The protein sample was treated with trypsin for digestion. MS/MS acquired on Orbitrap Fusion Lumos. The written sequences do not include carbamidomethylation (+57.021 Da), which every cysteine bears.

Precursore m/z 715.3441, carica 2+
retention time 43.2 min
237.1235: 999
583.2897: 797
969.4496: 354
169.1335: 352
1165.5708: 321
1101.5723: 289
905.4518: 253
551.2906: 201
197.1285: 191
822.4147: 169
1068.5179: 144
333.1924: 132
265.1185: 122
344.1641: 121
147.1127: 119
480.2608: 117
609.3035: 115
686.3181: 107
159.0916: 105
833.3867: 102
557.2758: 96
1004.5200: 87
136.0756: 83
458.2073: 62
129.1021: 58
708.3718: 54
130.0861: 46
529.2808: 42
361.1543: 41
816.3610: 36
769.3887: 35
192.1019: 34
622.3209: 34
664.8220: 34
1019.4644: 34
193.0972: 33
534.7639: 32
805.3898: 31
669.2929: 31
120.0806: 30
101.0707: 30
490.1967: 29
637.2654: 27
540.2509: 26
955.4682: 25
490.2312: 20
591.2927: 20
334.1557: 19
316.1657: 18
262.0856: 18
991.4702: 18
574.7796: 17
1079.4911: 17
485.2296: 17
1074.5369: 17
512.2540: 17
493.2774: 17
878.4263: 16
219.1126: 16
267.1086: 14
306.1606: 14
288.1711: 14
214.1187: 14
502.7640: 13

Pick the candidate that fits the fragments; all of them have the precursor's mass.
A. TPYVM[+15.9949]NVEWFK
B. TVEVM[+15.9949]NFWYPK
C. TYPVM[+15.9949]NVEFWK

C.

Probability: 0.99
Annotated peaks: imm F (120.0806) | y1-H2O (129.1021) | y1-NH3 (130.0861) | imm Y (136.0756) | y1 (147.1127) | imm W (159.0916) | internal PV-CO (169.1335) | internal PV (197.1285) | internal NV (214.1187) | a2 (237.1235) | internal M[+15.9949]N (262.0856) | b2 (265.1185) | internal FW-CO (306.1606) | y2-NH3 (316.1657) | y2 (333.1924) | internal FW (334.1557) | b3-H2O (344.1641) | internal VM[+15.9949]N (361.1543) | internal PVM[+15.9949]N (458.2073) | y3 (480.2608) | y7 2+ (485.2296) | internal M[+15.9949]NVE (490.1967) | internal NVEF (490.2312) | y8-CH4SO 2+ (502.7640) | y8 2+ (534.7639) | y9-CH4SO 2+ (551.2906) | internal PVM[+15.9949]NV (557.2758) | y9-NH3 2+ (574.7796) | y9 2+ (583.2897) | y4-H2O (591.2927) | y4 (609.3035) | y10 2+ (664.8220) | internal PVM[+15.9949]NVE (686.3181) | y5 (708.3718) | y6-NH3 (805.3898) | y6 (822.4147) | y7-CH4SO (905.4518) | y7 (969.4496) | y8-CH4SO (1004.5200) | y8 (1068.5179) | b9-H2O (1079.4911) | y9-CH4SO (1101.5723) | y9 (1165.5708)